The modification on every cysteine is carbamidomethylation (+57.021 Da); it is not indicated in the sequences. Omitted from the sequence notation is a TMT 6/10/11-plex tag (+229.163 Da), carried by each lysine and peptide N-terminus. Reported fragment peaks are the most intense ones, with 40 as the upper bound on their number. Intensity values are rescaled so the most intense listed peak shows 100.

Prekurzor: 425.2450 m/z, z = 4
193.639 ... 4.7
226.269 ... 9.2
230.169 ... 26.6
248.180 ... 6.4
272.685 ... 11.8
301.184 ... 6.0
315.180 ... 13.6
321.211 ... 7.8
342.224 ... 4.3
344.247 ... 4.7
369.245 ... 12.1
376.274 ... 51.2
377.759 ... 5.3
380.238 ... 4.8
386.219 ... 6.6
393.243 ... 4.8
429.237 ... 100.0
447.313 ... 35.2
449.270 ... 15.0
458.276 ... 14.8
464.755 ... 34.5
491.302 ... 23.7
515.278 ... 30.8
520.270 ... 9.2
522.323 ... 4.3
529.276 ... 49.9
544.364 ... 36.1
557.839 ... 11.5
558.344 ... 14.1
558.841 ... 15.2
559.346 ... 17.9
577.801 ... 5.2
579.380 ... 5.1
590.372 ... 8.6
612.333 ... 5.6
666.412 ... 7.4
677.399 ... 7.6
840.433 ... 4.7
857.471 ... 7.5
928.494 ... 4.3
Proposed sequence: RNEIDAEPPAK
Confidence: 99%
Mods: only the fixed ones; Monoisotopic mass: 1696.9514 Da; Explained intensity: 63%; Backbone bonds with an ion: 8 of 10; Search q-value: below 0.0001; Protein match: Ribosome biogenesis protein BRX1 homolog (BRIX1, Q8TDN6); Species: Homo sapiens
Explained peaks: b1^2+ at 193.639, whole tag at 230.169, y3^2+ at 272.685, b3^2+ at 315.180, y4^2+ at 321.211, y1 at 376.274, b5^2+ at 429.237, y2 at 447.313, b6^2+ at 464.755, b7-18^2+ at 520.270, b7^2+ at 529.276, y3 at 544.364, b8^2+ at 577.801, b3-17 at 612.333, b5-17 at 840.433, b5 at 857.471, b6 at 928.494

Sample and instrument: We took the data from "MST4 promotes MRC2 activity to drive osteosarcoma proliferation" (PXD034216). The specimen is from Homo sapiens. The sample: strain: SaOS-2; material: osteosarcoma cells; tmt mix: MST4 overexpression and empty vector control, three replicates each. Digested with trypsin. Instrument and fragmentation method: Orbitrap Fusion, HCD.